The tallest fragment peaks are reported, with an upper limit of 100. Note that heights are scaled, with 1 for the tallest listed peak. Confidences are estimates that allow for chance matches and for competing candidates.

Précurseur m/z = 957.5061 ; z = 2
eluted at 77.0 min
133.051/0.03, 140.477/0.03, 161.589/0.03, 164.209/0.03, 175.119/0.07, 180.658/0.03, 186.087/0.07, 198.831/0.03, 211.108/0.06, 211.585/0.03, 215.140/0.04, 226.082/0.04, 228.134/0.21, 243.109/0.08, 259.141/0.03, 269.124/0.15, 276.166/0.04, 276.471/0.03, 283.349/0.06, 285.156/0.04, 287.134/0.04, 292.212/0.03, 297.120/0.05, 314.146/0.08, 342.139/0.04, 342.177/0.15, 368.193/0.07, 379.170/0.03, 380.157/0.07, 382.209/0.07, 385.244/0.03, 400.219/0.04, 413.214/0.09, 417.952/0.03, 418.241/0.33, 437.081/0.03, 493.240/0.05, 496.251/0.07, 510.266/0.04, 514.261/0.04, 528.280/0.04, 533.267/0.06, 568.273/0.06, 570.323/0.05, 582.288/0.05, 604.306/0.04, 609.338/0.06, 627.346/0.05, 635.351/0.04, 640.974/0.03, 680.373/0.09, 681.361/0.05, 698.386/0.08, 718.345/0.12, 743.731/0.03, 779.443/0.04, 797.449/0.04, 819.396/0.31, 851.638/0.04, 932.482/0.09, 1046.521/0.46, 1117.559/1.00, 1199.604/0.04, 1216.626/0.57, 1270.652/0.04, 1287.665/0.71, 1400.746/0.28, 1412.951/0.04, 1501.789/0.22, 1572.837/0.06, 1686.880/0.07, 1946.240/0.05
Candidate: VQNATLAVANITNADAATR
Confidence: 0.99
Modifications: none | Molecular formula: C79H136N26O29 | Explained intensity: 82% | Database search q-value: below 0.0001 | Source protein: Stomatin (stom, A0A8P4GFI2) | Precursor neutral mass: 1912.998 Da
Peak identities:
175.12  y1
276.17  y2
418.24  y4
533.27  y5
604.31  y6
718.35  y7
819.40  y8
932.48  y9
1046.52  y10
1117.56  y11
1216.63  y12
1287.67  y13
1400.75  y14
1501.79  y15
1572.84  y16
1686.88  y17
228.13  b2
342.18  b3
413.21  b4
514.26  b5
627.35  b6
698.39  b7
797.45  b8
259.14  y2-NH3
1199.60  y12-NH3
211.11  b2-NH3
496.25  b5-H2O
609.34  b6-H2O
680.37  b7-H2O
681.36  b7-NH3
779.44  b8-H2O
186.09  internal NA
215.14  internal TL
243.11  internal QN
269.12  internal NAT-H2O
285.16  internal VAN
287.13  internal NAT
314.15  internal QNA
385.24  internal TLAV
400.22  internal NATL

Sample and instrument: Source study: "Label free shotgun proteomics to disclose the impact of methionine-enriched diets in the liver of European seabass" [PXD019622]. Organism: Dicentrarchus labrax. Sample details: material: liver; time: 85 days of feeding. Digested with trypsin. Spectrometer: Q Exactive.